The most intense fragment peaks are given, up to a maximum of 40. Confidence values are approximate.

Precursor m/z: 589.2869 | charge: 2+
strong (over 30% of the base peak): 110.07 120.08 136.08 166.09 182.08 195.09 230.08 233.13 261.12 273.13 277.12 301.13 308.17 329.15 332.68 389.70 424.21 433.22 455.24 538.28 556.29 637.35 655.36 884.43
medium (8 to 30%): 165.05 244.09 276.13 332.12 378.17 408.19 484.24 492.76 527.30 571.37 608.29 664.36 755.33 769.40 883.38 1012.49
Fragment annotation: 166.09 y1 +F, 195.09 b2 +GH, 308.17 b3 +I, 455.24 b4 +F, 556.29 b5 +T, 655.36 b6 +V, 769.40 b7 +N, 884.43 b8 +D, 1012.49 b9 +Q, 276.13 y2-H2O, 277.12 y2-NH3, 538.28 b5-H2O, 637.35 b6-H2O, 230.08 int(ND), 244.09 int(DQ), 110.07 immonium H, 120.08 immonium F
Peptide matches:
1. GHIFTVNDQF | 0.99
Chemical formula: C54H76N14O16
Monoisotopic mass: 1176.5564 Da
Mass error: +2.4 ppm
Explained intensity: 49%
Cleavages seen: 8 of 9
From protein: Cullin-3 (CUL3, Q13618)
Residues: 656-665
Organism: Homo sapiens
Precursor neutral mass: 1176.559 Da
Order not shown by the fragments: G1-H2

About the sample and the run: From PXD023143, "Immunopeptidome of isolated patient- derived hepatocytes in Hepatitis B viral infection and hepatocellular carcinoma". The sample was obtained from Homo sapiens. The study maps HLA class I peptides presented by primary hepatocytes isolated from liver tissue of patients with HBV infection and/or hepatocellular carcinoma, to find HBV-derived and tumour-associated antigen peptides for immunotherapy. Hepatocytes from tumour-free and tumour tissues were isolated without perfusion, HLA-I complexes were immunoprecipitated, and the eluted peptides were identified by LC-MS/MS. Recorded for this sample: extract: HLA-I bound peptides (immunoprecipitation). Protease digestion: not performed. These are HCD spectra acquired on Orbitrap Fusion Lumos.